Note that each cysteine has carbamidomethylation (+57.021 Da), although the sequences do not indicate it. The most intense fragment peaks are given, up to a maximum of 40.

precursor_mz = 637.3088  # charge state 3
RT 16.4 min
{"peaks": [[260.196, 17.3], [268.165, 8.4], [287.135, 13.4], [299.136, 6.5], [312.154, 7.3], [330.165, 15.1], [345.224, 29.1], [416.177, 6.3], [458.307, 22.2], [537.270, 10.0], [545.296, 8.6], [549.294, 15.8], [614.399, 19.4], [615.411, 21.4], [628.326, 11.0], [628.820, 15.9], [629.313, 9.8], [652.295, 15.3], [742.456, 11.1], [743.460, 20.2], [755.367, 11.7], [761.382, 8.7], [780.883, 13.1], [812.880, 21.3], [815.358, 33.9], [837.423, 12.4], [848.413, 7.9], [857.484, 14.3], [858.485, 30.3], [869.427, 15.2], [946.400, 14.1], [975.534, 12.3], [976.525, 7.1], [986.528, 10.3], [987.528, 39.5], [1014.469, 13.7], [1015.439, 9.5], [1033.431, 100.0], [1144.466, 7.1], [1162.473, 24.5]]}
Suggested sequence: ATLDALDSM(+15.99)KSPEM(+15.99)VAAK (probable)
Chemical formula: C79H136N20O30S2
Precursor mass error: -6.6 ppm
Explained intensity: 15%
Precursor neutral mass: 1908.905 Da
Residues the ladder does not order: A1-T2, A5-M9, P12-K18
Fragment annotation: 761.382 (y7+) | 848.413 (y8+) | 976.525 (y9+) | 755.367 (y14++) | 812.880 (y15++) | 869.427 (y16++) | 780.883 (y15-CH4SO++) | 837.423 (y16-CH4SO++) | 268.165 (b3-H2O+)
Probably co-isolated: TGQEDQGVIGLR, 2+, precursor 636.83. Ions: 287.135 (b3+) | 345.224 (y3+) | 416.177 (b4+) | 458.307 (y4+) | 614.399 (y6+) | 742.456 (y7+) | 857.484 (y8+) | 986.528 (y9+)

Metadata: The digest was prepared with trypsin. Recorded with HCD fragmentation (instrument: Orbitrap Exploris 480).